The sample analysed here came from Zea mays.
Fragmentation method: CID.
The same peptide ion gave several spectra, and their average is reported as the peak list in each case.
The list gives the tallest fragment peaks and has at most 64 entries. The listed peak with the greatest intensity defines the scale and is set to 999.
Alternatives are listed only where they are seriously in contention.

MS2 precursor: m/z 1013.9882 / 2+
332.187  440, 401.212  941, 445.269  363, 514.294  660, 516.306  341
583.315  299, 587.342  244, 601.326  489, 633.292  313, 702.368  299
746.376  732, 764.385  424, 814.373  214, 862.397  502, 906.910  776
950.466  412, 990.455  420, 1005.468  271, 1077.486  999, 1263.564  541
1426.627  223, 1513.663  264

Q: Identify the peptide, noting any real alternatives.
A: TIWISYWSQC(cam)DAALGQK
Certainty: 99%
Other candidates: -

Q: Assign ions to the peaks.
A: 332.19 y3 | 445.27 y4 | 516.31 y5 | 587.34 y6 | 702.37 y7 | 862.40 y8 | 990.46 y9 | 1077.49 y10 | 1263.56 y11 | 1426.63 y12 | 1513.66 y13 | 906.91 y15++ | 401.21 b3 | 514.29 b4 | 601.33 b5 | 764.39 b6 | 950.47 b7 | 583.32 b5-H2O | 746.38 b6-H2O | 1005.47 precursor-NH3++

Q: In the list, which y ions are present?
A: y3, y4, y5, y6, y7, y8, y9, y10, y11, y12, y13 and y15.

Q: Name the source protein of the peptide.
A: Catalase isozyme 1 (CAT1, P18122), residues 465 to 481.